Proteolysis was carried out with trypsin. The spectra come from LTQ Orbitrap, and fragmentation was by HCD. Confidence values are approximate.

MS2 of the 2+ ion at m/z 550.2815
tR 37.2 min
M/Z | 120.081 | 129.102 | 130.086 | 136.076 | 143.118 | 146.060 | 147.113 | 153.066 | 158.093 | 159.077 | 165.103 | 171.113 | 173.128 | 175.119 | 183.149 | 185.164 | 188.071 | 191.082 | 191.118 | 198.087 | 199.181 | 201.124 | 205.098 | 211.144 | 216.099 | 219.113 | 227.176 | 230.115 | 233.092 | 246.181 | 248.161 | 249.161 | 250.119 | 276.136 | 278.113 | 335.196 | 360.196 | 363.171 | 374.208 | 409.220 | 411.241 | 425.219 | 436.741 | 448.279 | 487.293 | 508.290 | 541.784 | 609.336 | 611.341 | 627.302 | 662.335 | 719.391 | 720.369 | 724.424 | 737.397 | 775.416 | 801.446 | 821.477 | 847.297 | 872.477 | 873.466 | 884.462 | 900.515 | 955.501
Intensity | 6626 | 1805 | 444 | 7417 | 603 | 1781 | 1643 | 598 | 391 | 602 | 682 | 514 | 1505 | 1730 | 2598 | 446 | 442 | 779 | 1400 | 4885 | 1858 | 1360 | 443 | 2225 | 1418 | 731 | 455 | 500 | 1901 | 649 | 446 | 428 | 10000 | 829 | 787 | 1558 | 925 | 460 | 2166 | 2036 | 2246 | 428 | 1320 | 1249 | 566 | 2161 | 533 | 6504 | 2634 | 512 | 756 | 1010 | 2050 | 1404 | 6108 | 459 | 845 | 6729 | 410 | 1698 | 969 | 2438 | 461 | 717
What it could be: {"GSAFQTVSFR": "99%"}
PTMs: none
Elemental formula: C49H74N14O15
Matched intensity: 35%
Backbone bonds with an ion: 7 of 9
Measured neutral mass: 1098.548 Da
Order not fixed by the main ion series: G1-S2, S8-F9
Peak identities: imm(F) (120.081); y5 (609.336); y6 (737.397); b3-H2O (198.087); y7 (884.462); y4 (508.290); y6-NH3 (720.369); y3 (409.220); y1 (175.119); b3 (216.099); y6-H2O (719.391); y6-H2O²⁺ (360.196); y8 (955.501); b4 (363.171); y1-NH3 (158.093)